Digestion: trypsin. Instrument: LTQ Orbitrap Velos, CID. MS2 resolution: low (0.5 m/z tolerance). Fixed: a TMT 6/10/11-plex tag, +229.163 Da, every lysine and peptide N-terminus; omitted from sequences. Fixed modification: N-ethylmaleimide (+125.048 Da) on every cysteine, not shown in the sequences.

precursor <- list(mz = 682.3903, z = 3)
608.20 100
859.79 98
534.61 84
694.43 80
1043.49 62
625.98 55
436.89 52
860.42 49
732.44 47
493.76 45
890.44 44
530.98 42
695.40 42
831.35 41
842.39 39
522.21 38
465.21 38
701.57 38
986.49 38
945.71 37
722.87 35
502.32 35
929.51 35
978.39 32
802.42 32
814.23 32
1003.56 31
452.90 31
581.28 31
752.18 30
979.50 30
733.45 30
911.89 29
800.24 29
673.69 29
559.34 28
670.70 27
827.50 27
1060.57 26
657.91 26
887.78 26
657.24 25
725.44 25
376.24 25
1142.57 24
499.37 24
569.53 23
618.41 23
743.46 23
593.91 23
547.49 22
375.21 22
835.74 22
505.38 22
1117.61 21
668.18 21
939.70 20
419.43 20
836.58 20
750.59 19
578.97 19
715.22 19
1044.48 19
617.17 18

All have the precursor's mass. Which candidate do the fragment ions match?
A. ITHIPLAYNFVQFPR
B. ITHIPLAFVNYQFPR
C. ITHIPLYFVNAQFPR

Candidate C. How many b and y ions does each candidate match? 9 for A, 9 for B and 14 for C.

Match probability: 0.99
Ion assignments: y3 419.43 | y4 547.49 | y5 618.41 | y6 732.44 | y7 831.35 | y8 978.39 | b3 581.28 | b4 694.43 | b6^2 452.90 | b8^2 608.20 | b9^2 657.24 | b12^2 814.23 | b13^2 887.78 | y6-17 715.22 | b7^2 or y13^3 534.61 | b4+i 695.40